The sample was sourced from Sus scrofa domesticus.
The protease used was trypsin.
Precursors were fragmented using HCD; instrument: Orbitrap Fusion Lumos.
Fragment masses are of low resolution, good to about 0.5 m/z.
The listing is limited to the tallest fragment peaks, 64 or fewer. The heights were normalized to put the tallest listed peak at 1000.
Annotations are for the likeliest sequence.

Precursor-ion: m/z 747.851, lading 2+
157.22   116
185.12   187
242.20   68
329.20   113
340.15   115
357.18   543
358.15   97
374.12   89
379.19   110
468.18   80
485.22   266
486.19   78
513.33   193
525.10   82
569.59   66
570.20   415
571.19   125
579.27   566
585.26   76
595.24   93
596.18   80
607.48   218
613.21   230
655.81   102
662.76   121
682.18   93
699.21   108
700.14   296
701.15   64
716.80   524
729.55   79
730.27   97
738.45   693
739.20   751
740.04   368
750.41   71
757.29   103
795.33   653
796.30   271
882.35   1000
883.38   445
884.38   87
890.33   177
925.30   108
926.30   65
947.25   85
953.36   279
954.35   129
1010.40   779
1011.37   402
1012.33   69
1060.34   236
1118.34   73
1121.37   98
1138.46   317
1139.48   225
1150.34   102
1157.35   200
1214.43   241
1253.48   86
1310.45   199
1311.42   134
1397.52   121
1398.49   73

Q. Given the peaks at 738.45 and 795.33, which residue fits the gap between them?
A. Delta = 56.88; match: glycine (G) (residue mass 57.02).

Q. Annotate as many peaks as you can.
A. y3 = 329.20 | y5 = 513.33 | y6 = 570.20 | y8 = 738.45 | y9 = 795.33 | y10 = 882.35 | y11 = 953.36 | y12 = 1010.40 | y13 = 1138.46 | y13²⁺ = 569.59 | y14 = 1253.48 | y15 = 1310.45 | y15²⁺ = 655.81 | y16 = 1397.52 | y16²⁺ = 699.21 | b2 = 185.12 | b3 = 242.20 | b4 = 357.18 | b5 = 485.22 | b7 = 613.21 | b8 = 700.14 | b9 = 757.29 | b11 = 925.30 | y13-NH3 = 1121.37 | b6-NH3 = 525.10 | b7-H2O = 595.24 | b8-H2O = 682.18 | a7 = 585.26 | b4 isotope = 358.15 | b5 isotope = 486.19 | y6 isotope = 571.19 | b8 isotope = 701.15 | y9 isotope = 796.30 | y10 isotope = 883.38 | b11 isotope = 926.30 | y11 isotope = 954.35 | y12 isotope = 1011.37 | y13 isotope = 1139.48 | y15 isotope = 1311.42 | y16 isotope = 1398.49

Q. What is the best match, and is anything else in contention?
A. PSGDQGASGPAGPSGPR, 99%

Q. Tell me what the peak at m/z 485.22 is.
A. That's b5 at m/z 485.22, in other words the first 5 residues (PSGDQ), charge 1+.